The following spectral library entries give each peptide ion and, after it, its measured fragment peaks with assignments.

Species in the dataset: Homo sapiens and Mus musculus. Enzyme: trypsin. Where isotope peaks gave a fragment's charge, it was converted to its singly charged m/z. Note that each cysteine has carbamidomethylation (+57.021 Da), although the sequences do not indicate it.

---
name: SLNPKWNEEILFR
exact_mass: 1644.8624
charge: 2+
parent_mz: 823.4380
peakList:
  101.071: 8
  102.055: 3  # immonium E
  110.071: 2
  120.080: 12  # immonium F
  123.080: 3
  124.039: 1
  129.102: 16
  136.075: 7
  147.112: 3
  155.080: 2
  169.085: 4
  171.112: 3
  173.128: 5  # a2
  175.118: 4  # y1
  187.143: 1
  199.180: 3
  201.122: 8  # b2
  210.025: 1
  215.137: 3
  216.096: 1
  219.113: 2
  226.153: 8
  244.164: 8
  397.181: 1
  411.197: 4
  413.211: 1
  421.183: 2
  425.212: 4
  444.229: 1
  445.116: 3
  445.191: 2
  445.243: 4
  470.259: 15
  515.230: 3
  614.297: 2
  617.827: 3  # y9^2+
  632.310: 1
  652.296: 2
  714.370: 3  # y11-18^2+
  715.355: 1
  727.390: 1
  734.057: 6
  753.920: 2
  754.440: 2
  821.826: 5
  825.424: 4
  906.450: 2
  920.479: 4  # y7
  930.492: 1
  967.521: 3
  975.495: 2
  1017.522: 16
  1106.549: 10  # y8
  1116.579: 10
  1206.565: 3
  1229.644: 3
  1303.587: 6
  1331.681: 6
  1331.702: 21  # y10
  1443.721: 2
  1445.747: 10  # y11
  1461.759: 4
  1645.861: 100  # prec
  1932.067: 13
Confidence: 99%